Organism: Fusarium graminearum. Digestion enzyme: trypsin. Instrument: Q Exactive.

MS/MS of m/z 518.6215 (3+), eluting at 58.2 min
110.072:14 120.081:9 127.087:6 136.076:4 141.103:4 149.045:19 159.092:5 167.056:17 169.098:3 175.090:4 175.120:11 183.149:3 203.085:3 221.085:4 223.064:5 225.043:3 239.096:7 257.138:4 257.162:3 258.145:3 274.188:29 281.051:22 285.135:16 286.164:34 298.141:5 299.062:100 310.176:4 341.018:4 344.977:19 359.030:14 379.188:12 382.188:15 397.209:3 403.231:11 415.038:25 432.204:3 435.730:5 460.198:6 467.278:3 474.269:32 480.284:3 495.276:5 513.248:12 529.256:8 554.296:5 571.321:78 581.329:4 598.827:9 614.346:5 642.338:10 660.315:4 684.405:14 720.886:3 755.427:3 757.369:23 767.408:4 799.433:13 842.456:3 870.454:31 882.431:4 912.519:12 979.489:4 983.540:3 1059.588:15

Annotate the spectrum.
175.120 y1+, 274.188 y2+, 403.231 y3+, 474.269 y4+, 571.321 y5+, 286.164 y5++, 684.405 y6+, 799.433 y7+, 912.519 y8+, 1059.588 y9+, 598.827 y10++, 720.886 y12++, 495.276 b4+, 642.338 b5+, 755.427 b6+, 870.454 b7+, 435.730 b7++, 983.540 b8+, 257.162 y2-NH3+, 554.296 y5-NH3+, 183.149 a2+, 467.278 a4+, 614.346 a5+, 842.456 a7+, 141.103 int. PA-CO, 169.098 int. PA, 285.135 int. FH, 298.141 int. PAE, 382.188 int. PFH, 397.209 int. DLPA, 432.204 int. FHF, 513.248 int. HFLD, 529.256 int. PFHF, 757.369 int. PFHFLD, 110.072 imm. H, 120.081 imm. F

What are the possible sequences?
IPFHFLDLPAEVR (prob. 99%)